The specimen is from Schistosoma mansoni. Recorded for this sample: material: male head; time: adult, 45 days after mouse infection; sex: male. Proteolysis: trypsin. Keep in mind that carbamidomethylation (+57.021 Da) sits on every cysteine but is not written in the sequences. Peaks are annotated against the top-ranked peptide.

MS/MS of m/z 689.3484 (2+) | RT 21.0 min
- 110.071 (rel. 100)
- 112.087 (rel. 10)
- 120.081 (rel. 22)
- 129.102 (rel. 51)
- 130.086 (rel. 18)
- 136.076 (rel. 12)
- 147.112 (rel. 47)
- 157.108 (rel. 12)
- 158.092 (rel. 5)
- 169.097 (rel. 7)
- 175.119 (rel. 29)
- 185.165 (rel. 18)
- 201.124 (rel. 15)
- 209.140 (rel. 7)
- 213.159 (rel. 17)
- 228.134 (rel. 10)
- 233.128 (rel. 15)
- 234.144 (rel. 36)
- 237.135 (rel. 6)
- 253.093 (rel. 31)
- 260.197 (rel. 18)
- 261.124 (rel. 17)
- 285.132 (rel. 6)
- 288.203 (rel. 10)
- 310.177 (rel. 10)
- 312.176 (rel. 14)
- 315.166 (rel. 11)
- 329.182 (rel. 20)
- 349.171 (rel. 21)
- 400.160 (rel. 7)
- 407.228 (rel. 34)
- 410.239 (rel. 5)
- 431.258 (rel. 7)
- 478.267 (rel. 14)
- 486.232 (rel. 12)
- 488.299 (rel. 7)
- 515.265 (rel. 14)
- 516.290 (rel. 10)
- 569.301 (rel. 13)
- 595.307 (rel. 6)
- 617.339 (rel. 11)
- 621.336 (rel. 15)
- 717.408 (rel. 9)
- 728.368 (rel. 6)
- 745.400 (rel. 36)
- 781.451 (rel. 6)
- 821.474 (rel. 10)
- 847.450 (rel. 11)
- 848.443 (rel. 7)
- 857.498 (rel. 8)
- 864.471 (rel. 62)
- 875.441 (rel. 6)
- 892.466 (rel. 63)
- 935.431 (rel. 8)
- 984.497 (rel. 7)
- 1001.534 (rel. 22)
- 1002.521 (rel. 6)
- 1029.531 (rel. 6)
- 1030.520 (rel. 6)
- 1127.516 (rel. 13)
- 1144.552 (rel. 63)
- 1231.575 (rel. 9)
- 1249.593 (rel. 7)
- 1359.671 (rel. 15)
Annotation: 147.112 -> y1 +K | 234.144 -> y2 +S | 349.171 -> y3 +D | 486.232 -> y4 +H | 516.290 -> b4 | 617.339 -> b5 +T | 745.400 -> b6 +Q | 892.466 -> b7 +F | 1029.531 -> b8 +H | 515.265 -> b8^2+ | 1144.552 -> b9 +D | 1231.575 -> b10 +S | 129.102 -> y1-H2O | 130.086 -> y1-NH3 | 237.135 -> b2-NH3 | 728.368 -> b6-NH3 | 875.441 -> b7-NH3 | 1127.516 -> b9-NH3 | 488.299 -> a4 | 717.408 -> a6 | 864.471 -> a7 | 1001.534 -> a8 | 201.124 -> internal VT | 233.128 -> internal PY-CO | 253.093 -> internal HD | 261.124 -> internal PY | 285.132 -> internal FH | 329.182 -> internal VTQ | 400.160 -> internal FHD | 110.071 -> imm(H) | 112.087 -> imm(R-NH3) | 120.081 -> imm(F) | 136.076 -> imm(Y)
Suggested sequence: RPYVTQFHDSK
How sure: very strong
Not ruled out: none
Formula: C62H92N18O18
Mass error: -1.1 ppm
Share of listed intensity explained: 69%
Cleavages seen: 7 of 10
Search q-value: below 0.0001
Residues the ladder does not order: R1-V4